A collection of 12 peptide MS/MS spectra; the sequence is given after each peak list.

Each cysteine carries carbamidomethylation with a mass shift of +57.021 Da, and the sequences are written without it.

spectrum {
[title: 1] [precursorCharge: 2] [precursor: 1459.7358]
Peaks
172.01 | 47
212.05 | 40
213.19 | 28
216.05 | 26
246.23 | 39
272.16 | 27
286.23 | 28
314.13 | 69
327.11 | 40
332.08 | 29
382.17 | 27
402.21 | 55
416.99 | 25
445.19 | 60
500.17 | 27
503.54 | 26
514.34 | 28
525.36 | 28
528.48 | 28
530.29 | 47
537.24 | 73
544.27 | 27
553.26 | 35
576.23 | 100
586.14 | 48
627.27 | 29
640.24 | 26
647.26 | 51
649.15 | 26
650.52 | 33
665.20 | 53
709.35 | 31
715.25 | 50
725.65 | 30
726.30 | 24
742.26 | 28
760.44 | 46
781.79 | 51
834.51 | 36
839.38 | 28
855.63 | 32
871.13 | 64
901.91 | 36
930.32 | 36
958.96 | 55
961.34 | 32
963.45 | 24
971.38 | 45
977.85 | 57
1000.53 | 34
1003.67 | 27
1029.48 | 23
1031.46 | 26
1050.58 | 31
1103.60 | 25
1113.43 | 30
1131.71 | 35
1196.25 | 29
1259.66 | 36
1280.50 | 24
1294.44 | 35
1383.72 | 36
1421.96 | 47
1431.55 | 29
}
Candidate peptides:
1) LAEMLVDKETVDSDELQELLATNDVK [probable, 90%]
Formula: C124H208N30O48S
Calculated mass: 2917.4478 Da
Mass error: +3.2 ppm
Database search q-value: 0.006
Organism: Trichodesmium erythraeum
Residues whose order the peaks leave open: L1-E3, L5-V6, D7-E9, T10-S13, D14-Q17, E18-L19, T22-D24, V25-K26
Matched peaks: y2 at 246.23; a3 at 286.23; b3 at 314.13; b4 at 445.19; a5 at 530.29; y5 at 576.23; y6 at 647.26; y7 at 760.44; b17 2+ at 958.96; b9 at 1029.48; y20 2+ at 1131.71; b13 at 1431.55

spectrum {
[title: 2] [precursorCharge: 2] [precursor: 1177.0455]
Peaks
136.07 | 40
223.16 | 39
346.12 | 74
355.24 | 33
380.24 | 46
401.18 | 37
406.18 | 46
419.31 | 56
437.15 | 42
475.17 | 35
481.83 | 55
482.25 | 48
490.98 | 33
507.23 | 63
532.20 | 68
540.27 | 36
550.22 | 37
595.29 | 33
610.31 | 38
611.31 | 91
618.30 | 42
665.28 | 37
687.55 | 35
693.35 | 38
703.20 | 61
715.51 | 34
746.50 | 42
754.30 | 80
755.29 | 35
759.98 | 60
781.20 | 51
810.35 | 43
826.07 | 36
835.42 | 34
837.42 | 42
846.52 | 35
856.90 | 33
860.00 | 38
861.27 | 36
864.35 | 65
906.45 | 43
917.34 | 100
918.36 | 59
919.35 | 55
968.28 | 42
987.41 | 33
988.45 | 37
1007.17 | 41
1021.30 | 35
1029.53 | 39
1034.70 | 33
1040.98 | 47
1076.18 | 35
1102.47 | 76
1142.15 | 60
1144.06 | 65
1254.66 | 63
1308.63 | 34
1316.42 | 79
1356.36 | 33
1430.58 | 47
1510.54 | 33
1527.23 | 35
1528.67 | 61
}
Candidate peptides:
1) LSYELGYPTQVNAYCSWSSK [probable, 90%]
Formula: C106H153N25O34S
Calculated mass: 2352.0732 Da
Mass error: +1.4 ppm
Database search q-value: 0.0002
Organism: Trichodesmium erythraeum
Residues whose order the peaks leave open: L1-P8, Q10-V11, C15-S16, W17-K20
Matched peaks: Imm-Y at 136.07; b3-H2O at 346.12; b4-H2O at 475.17; y4 at 507.23; y11 2+ at 665.28; y6 at 754.30; y6 13C at 755.29; y7 at 917.34; y7 13C at 918.36; y8 at 988.45; y9 at 1102.47; y12 at 1430.58

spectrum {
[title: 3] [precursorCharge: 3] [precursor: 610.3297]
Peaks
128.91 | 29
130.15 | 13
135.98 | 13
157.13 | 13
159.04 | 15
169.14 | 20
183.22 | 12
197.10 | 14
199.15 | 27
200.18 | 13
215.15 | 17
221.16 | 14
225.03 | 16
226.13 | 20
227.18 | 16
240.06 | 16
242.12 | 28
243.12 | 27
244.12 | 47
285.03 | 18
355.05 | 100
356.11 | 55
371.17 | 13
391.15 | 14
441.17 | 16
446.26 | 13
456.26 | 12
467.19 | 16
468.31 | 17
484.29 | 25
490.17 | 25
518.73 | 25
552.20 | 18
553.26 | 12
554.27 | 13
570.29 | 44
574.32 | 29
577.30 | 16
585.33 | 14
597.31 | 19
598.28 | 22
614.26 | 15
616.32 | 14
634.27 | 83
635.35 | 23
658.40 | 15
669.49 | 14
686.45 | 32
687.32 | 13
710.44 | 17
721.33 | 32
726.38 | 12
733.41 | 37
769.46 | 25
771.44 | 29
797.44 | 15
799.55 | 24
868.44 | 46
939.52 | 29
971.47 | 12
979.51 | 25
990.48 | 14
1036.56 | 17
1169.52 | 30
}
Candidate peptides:
1) LQLELLEEQVGSM[+15.9949]VPK [confident, 99%]
Formula: C80H137N19O27S
Calculated mass: 1827.9652 Da
Mass error: +1.1 ppm
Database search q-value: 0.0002
Organism: Trichodesmium erythraeum
Residues whose order the peaks leave open: L1-Q2, E8-Q9, M13-V14, P15-K16
Matched peaks: b2-NH3 at 225.03; y2-H2O at 226.13; b2 at 242.12; y2 at 244.12; b3 at 355.05; a4 at 456.26; b4-NH3 at 467.19; b4 at 484.29; y4 at 490.17; y5 at 577.30; b5 at 597.31; b10 2+ at 598.28; y6 at 634.27; y6 13C at 635.35; b6 at 710.44; y7 at 733.41; y9 at 990.48

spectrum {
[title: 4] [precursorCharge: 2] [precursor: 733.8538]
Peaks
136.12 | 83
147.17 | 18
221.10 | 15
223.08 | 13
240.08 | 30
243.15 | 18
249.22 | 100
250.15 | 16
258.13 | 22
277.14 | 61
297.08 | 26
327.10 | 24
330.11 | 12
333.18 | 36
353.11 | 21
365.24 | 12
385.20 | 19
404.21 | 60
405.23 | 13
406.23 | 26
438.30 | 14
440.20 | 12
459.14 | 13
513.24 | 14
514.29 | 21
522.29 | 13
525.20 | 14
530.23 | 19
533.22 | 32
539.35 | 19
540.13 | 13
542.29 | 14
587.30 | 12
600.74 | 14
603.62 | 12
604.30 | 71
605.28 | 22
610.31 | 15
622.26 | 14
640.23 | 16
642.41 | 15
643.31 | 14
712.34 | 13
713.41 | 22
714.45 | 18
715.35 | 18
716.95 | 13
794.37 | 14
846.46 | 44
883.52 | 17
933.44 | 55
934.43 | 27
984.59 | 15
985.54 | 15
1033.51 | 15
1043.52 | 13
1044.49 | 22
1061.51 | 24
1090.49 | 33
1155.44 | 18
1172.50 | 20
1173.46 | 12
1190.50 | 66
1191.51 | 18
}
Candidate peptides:
1) YLEQSLEAEAGEK [confident, 99%]
Formula: C63H99N15O25
Calculated mass: 1465.6937 Da
Mass error: -0.4 ppm
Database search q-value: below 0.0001
Organism: Trichodesmium erythraeum
Residues whose order the peaks leave open: Y1-L2, L6-E7, G11-E12
Matched peaks: y1 at 147.17; a2 at 249.22; y2-H2O at 258.13; b2 at 277.14; y3 at 333.18; y4 at 404.21; y4 13C at 405.23; b3 at 406.23; y5 at 533.22; y6 at 604.30; y6 13C at 605.28; y7-H2O at 715.35; y8 at 846.46; y9 at 933.44; y10-H2O at 1043.52; y10-NH3 at 1044.49; y10 at 1061.51; y11-H2O at 1172.50; y11-H2O 13C at 1173.46; y11 at 1190.50

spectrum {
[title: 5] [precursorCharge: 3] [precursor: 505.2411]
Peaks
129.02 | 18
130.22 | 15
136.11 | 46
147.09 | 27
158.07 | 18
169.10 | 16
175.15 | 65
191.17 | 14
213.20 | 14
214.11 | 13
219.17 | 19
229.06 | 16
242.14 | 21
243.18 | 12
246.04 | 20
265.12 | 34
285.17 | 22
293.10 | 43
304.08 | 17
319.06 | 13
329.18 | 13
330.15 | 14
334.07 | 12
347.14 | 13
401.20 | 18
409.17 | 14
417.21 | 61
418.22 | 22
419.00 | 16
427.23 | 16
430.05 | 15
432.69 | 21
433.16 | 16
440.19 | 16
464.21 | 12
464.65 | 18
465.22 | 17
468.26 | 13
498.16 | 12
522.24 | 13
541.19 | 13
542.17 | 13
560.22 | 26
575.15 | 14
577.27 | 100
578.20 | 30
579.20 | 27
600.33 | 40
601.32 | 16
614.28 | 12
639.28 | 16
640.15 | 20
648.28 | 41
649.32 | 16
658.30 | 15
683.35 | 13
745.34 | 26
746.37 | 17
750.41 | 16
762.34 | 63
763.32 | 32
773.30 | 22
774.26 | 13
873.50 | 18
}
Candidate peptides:
1) YEFAAGLNACLER [confident, 99%]
Formula: C66H100N18O21S
Calculated mass: 1512.7031 Da
Mass error: -1.1 ppm
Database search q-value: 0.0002
Organism: Trichodesmium erythraeum
Residues whose order the peaks leave open: Y1-E2, A4-G6
Matched peaks: Imm-Y at 136.11; y1-NH3 at 158.07; y1 at 175.15; a2 at 265.12; b2 at 293.10; y2 at 304.08; y3 at 417.21; y3 13C at 418.22; b3 at 440.19; y4-NH3 at 560.22; y4 at 577.27; y4 13C at 578.20; b6 at 639.28; y5 at 648.28; y5 13C at 649.32; y6 at 762.34; y6 13C at 763.32

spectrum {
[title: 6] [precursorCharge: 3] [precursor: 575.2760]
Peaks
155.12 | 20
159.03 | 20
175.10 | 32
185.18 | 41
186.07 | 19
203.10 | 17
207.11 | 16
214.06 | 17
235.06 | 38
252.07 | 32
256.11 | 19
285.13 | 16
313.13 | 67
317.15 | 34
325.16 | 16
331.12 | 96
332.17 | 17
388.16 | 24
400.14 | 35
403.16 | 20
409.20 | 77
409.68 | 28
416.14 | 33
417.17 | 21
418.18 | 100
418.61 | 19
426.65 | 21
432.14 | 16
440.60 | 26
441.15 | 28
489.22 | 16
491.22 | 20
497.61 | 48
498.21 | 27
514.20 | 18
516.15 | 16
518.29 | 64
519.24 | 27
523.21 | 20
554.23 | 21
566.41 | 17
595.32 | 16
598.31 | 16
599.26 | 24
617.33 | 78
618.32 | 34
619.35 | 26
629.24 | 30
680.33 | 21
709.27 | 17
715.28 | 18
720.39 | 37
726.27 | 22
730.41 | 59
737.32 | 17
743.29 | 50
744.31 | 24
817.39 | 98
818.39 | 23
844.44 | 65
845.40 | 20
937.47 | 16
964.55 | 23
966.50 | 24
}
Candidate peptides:
1) NHDFNDHNIVTIER [confident, 99%]
Formula: C73H110N24O25
Calculated mass: 1722.8074 Da
Mass error: -0.7 ppm
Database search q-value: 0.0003
Organism: Trichodesmium erythraeum
Residues whose order the peaks leave open: N1-H2, D3-F4, N5-D6, T11-E13
Matched peaks: y1 at 175.10; b2-NH3 at 235.06; b2 at 252.07; b7 2+ at 441.15; y8 2+ at 491.22; b8 2+ at 497.61; b4 at 514.20; y4 at 518.29; y4 13C at 519.24; b9 2+ at 554.23; y5 at 617.33; y5 13C at 618.32; a6 at 715.28; b6-NH3 at 726.27; y6 at 730.41; y12 2+ at 737.32; b6 at 743.29; b6 13C at 744.31; y7 at 844.44; y7 13C at 845.40

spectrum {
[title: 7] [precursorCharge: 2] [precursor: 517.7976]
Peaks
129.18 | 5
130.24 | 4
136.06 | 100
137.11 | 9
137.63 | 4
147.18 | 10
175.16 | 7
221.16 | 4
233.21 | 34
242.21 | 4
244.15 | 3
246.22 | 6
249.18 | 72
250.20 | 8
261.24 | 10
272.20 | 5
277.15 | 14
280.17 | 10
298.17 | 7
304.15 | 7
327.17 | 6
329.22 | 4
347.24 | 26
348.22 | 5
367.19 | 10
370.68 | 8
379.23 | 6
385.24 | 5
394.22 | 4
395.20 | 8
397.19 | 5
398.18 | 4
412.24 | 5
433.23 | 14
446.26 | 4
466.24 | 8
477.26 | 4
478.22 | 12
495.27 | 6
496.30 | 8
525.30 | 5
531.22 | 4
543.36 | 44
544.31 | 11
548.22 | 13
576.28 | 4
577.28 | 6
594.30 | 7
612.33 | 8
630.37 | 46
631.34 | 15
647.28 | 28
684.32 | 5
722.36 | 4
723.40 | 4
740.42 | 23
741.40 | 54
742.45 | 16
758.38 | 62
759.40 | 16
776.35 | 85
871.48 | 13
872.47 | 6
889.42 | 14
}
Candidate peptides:
1) YLQSPVTVK [confident, 99%]
Formula: C48H79N11O14
Calculated mass: 1033.5808 Da
Mass error: -0.1 ppm
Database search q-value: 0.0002
Organism: Trichodesmium erythraeum
Residues whose order the peaks leave open: none
Matched peaks: y1-H2O at 129.18; y1 at 147.18; y2 at 246.22; a2 at 249.18; y5 2+ at 272.20; b2 at 277.15; y3-H2O at 329.22; y3 at 347.24; y4 at 446.26; y5-H2O at 525.30; y5 at 543.36; y5 13C at 544.31; y6-H2O at 612.33; y6 at 630.37; y6 13C at 631.34; y7-H2O at 740.42; y7-NH3 at 741.40; y7-NH3 13C at 742.45; y7 at 758.38; y7 13C at 759.40; y8 at 871.48; y8 13C at 872.47

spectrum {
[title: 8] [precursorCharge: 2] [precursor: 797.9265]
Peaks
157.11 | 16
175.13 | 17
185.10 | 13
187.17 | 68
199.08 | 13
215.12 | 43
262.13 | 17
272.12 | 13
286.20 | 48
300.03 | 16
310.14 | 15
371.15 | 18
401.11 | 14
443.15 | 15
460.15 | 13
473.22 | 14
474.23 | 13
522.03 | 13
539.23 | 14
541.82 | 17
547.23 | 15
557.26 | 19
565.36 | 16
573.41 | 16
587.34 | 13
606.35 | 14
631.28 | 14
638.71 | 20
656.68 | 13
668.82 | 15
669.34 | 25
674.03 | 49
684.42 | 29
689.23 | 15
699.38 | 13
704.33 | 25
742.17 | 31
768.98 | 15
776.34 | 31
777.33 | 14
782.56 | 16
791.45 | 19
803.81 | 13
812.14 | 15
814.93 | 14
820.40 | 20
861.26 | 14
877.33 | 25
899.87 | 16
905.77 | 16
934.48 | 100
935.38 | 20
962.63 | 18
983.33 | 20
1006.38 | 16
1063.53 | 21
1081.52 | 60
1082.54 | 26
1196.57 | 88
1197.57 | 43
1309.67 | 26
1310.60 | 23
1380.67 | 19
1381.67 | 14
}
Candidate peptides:
1) TIAIDFGTSNTVISR [confident, 99%]
Formula: C69H115N19O24
Calculated mass: 1593.8362 Da
Mass error: +1.4 ppm
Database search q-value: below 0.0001
Organism: Trichodesmium erythraeum
Residues whose order the peaks leave open: T1-I2, N10-I13
Matched peaks: y1-H2O at 157.11; y1 at 175.13; a2 at 187.17; b2 at 215.12; y2 at 262.13; b3 at 286.20; a4 at 371.15; y6 at 689.23; y7 at 776.34; y7 13C at 777.33; a8 at 791.45; y8 at 877.33; y9 at 934.48; y9 13C at 935.38; y10-H2O at 1063.53; y10 at 1081.52; y10 13C at 1082.54; y11 at 1196.57; y11 13C at 1197.57; y12 at 1309.67; y12 13C at 1310.60; y13 at 1380.67; y13 13C at 1381.67

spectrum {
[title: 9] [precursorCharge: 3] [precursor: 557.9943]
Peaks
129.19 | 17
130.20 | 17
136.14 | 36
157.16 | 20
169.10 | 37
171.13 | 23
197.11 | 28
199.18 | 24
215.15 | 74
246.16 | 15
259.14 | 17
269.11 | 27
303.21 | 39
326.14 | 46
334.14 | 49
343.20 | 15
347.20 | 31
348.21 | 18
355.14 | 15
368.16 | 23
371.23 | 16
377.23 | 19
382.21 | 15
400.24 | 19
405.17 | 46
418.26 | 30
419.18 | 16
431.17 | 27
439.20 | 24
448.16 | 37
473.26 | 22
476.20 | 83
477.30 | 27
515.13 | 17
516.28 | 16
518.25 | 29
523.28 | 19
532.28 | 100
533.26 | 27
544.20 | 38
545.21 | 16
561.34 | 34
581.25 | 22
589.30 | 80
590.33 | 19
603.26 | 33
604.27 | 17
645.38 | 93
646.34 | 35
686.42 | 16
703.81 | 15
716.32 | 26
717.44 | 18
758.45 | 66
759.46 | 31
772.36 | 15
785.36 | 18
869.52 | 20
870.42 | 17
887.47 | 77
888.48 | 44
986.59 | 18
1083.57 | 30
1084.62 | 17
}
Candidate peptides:
1) IGYLAAPVELINATVK [confident, 99%]
Formula: C78H130N18O22
Calculated mass: 1670.9607 Da
Mass error: +0.2 ppm
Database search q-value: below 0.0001
Organism: Trichodesmium erythraeum
Residues whose order the peaks leave open: I1-G2, L4-A5, V15-K16
Matched peaks: Imm-Y at 136.14; b2 at 171.13; y2 at 246.16; b3 at 334.14; y3 at 347.20; y4-H2O at 400.24; y4 at 418.26; b5 at 518.25; y5 at 532.28; y5 13C at 533.26; b6 at 589.30; b6 13C at 590.33; y6 at 645.38; y6 13C at 646.34; b7 at 686.42; y7 at 758.45; y7 13C at 759.46; b8 at 785.36; y8-H2O at 869.52; y8 at 887.47; y8 13C at 888.48; y9 at 986.59; y10 at 1083.57; y10 13C at 1084.62

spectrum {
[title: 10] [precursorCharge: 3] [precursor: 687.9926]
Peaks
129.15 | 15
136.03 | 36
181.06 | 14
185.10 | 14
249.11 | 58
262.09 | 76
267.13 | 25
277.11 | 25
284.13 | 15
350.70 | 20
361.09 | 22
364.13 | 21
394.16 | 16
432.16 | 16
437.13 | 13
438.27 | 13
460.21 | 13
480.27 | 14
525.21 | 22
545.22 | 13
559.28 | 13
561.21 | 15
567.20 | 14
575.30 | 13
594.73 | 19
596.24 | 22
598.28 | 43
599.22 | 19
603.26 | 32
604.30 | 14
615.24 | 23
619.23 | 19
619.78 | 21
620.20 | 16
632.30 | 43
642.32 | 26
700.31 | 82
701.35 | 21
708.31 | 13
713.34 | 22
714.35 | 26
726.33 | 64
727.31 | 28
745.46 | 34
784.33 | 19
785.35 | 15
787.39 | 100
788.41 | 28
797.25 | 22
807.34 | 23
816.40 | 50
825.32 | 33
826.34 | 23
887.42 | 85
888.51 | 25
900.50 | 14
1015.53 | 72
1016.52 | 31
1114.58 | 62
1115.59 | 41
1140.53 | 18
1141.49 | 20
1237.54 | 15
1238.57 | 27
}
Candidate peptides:
1) HETTEQVPGGGANAAYNFAK [probable, 90%]
Formula: C89H132N26O31
Calculated mass: 2060.9552 Da
Mass error: +0.4 ppm
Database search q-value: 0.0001
Organism: Trichodesmium erythraeum
Residues whose order the peaks leave open: H1-E2, T3-E5, G9-N13, Y16-K20
Matched peaks: y1-H2O at 129.15; Imm-Y at 136.03; b2-H2O at 249.11; b2 at 267.13; b6 2+ at 364.13; b5 at 598.28; b5 13C at 599.22; y13 2+ at 619.78; y5 at 642.32; b6-H2O at 708.31; y6 at 713.34; b6 at 726.33; b6 13C at 727.31; y7 at 784.33; b7-H2O at 807.34; b7 at 825.32; y12 at 1140.53; y13 at 1237.54

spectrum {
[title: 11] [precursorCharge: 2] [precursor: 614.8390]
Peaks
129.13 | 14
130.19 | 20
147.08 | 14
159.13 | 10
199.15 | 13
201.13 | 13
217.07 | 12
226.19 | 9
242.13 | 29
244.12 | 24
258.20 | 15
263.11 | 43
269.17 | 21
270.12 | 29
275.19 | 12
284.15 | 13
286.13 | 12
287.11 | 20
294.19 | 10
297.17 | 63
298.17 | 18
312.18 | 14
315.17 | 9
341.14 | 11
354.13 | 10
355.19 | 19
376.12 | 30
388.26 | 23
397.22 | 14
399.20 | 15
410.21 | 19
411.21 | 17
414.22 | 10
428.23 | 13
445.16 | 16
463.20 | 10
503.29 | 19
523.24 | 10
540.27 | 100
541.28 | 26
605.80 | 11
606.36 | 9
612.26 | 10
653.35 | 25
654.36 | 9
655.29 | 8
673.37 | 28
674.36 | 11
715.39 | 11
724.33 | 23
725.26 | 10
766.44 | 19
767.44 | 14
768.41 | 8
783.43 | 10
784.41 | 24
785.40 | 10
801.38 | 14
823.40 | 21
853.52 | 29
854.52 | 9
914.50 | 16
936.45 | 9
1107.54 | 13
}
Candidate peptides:
1) QWLQGEVLQK [confident, 99%]
Formula: C56H89N15O16
Calculated mass: 1227.6612 Da
Mass error: +1.9 ppm
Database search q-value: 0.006
Organism: Trichodesmium erythraeum
Residues whose order the peaks leave open: Q1-W2, G5-V7
Matched peaks: y1-H2O at 129.13; y1 at 147.08; Imm-W at 159.13; y2-NH3 at 258.20; y2 at 275.19; a2 at 287.11; b2-H2O at 297.17; b2 at 315.17; y3 at 388.26; b3-H2O at 410.21; b3 at 428.23; precursor-H2O 2+ at 605.80; y6 at 673.37; y6 13C at 674.36; b6-H2O at 724.33; b6-H2O 13C at 725.26; y7-H2O at 783.43; y7-NH3 at 784.41; y7-NH3 13C at 785.40; y7 at 801.38; b7-H2O at 823.40; y8 at 914.50; b8-H2O at 936.45

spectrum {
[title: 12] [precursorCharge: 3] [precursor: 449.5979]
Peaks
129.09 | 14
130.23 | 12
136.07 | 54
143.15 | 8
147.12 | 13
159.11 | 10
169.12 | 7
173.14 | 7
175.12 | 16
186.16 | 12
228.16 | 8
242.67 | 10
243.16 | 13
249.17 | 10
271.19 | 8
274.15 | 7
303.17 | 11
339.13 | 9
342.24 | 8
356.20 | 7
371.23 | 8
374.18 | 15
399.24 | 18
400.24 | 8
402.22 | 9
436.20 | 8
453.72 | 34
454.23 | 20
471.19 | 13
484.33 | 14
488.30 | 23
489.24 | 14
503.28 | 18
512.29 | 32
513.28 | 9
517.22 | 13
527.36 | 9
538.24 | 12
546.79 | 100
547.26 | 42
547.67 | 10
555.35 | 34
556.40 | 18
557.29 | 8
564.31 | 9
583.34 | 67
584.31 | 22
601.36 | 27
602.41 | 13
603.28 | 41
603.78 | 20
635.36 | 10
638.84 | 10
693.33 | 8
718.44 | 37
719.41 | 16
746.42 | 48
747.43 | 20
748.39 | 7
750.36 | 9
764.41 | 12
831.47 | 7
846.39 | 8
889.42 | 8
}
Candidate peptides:
1) LRELAYLNAGVK [confident, 99%]
Formula: C61H103N17O17
Calculated mass: 1345.7718 Da
Mass error: +0.1 ppm
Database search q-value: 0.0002
Organism: Trichodesmium erythraeum
Residues whose order the peaks leave open: L1-E3, N8-A9, G10-V11
Matched peaks: y1-H2O at 129.09; Imm-Y at 136.07; y1 at 147.12; y2-H2O at 228.16; y3 at 303.17; y4-H2O at 356.20; a3 at 371.23; y4 or b6 2+ at 374.18; b3 at 399.24; a4 at 484.33; y5 at 488.30; b4 at 512.29; b4 13C at 513.28; a5 at 555.35; b5 at 583.34; b5 13C at 584.31; y6 at 601.36; y6 13C at 602.41; b6 at 746.42; b6 13C at 747.43; y7 at 764.41

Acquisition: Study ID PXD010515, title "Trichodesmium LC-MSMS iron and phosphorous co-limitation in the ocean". Sample species: Trichodesmium erythraeum IMS101. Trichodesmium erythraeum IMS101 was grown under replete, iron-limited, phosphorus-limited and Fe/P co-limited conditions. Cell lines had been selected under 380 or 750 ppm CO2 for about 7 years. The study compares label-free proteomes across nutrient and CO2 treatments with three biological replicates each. Protease: trypsin. The instrument was Orbitrap Fusion. Low-resolution MS/MS; allow 0.5 m/z on fragment masses.